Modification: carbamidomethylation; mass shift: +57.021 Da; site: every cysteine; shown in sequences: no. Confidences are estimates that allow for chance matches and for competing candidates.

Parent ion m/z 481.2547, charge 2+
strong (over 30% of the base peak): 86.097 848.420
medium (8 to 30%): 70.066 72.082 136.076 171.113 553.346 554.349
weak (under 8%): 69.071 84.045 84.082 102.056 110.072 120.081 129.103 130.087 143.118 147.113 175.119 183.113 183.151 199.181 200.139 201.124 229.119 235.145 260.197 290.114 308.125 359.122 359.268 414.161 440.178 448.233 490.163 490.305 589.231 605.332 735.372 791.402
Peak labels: 147.11 = y1 +K | 260.20 = y2 +I | 359.27 = y3 +V | 490.31 = y4 +M | 605.33 = y5 +D | 791.40 = y7 +GE | 848.42 = y8 +G | 171.11 = b2 +IG | 129.10 = y1-H2O | 130.09 = y1-NH3 | 143.12 = a2 | 200.14 = a3 | 359.12 = int(GGED) | 72.08 = immonium V | 84.05 = immonium E-H2O | 84.08 = immonium K-NH3 | 86.10 = immonium L/I | 102.06 = immonium E
Top candidate: IGGEDMVIK
Probability: 0.99
PTMs: none
Elemental formula: C41H72N10O14S
Intensity explained: 64%
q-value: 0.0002
Neutral mass: 960.495 Da

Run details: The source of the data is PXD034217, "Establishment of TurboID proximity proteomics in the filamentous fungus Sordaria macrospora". Organism: Sordaria macrospora. The enzyme used for digestion was trypsin. Spectra from Q Exactive HF. Processing: isotope clusters collapsed and converted to charge 1; other peaks left as measured.